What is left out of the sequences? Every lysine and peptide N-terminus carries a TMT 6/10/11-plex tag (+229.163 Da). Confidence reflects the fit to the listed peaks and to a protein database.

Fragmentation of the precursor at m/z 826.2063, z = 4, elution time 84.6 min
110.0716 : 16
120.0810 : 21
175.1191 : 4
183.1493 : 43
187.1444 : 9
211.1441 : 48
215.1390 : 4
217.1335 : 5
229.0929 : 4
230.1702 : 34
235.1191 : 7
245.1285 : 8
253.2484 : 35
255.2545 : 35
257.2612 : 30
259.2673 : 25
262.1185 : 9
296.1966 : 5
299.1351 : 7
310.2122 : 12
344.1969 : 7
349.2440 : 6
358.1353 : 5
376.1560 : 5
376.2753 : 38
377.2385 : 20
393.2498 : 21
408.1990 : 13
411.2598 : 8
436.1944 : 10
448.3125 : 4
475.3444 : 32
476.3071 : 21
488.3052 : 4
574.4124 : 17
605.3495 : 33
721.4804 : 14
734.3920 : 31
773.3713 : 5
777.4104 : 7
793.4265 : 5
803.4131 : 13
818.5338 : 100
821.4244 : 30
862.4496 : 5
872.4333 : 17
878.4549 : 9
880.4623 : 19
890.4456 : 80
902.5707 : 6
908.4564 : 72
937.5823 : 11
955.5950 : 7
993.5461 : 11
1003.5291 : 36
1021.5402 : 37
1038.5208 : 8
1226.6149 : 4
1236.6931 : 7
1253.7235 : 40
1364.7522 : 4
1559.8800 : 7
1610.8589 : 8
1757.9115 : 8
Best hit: FVEESSIPLVTIFNNEPSNHPFVVK (confidence 99%)
Modified residues: only the fixed ones
Monoisotopic mass: 3300.7800 Da
Bonds covered: 16 of 24
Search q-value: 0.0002
From protein: Protein disulfide-isomerase (KIW84_052612, A0A9D4WP68)
Position in protein: 238-262
Taxon: Pisum sativum
Peaks accounted for:
mz,ion
376.28,y1
475.34,y2
574.41,y3
721.48,y4
818.53,y5
955.60,y6
1253.72,y9
1610.86,y12
1757.91,y13
377.24,b1
476.31,b2
605.35,b3
734.39,b4
821.42,b5
908.46,b6
1021.54,b7
1236.69,y9-17
1364.75,y10-18
803.41,b5-18
890.45,b6-18
1003.53,b7-18
349.24,a1
448.31,a2
793.43,a5
880.46,a6
993.55,a7
183.15,int. IP-28
187.14,int. TI-28
211.14,int. IP
215.14,int. TI
217.13,int. PF-28
229.09,int. NN
235.12,int. HP
245.13,int. PF
262.12,int. FN
299.14,int. PSN
310.21,int. PLV
344.20,int. PFV
358.14,int. NNE
411.26,int. SIPL
436.19,int. PSNH
110.07,imm(H)
120.08,imm(F)
230.17,whole tag

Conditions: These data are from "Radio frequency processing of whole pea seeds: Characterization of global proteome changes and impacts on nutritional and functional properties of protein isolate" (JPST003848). Source organism: Lathyrus oleraceus subsp. oleraceus. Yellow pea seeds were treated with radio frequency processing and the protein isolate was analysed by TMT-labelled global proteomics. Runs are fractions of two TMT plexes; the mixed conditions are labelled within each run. Sample details: material: seed protein isolate. Digested with trypsin. MS used: Q Exactive.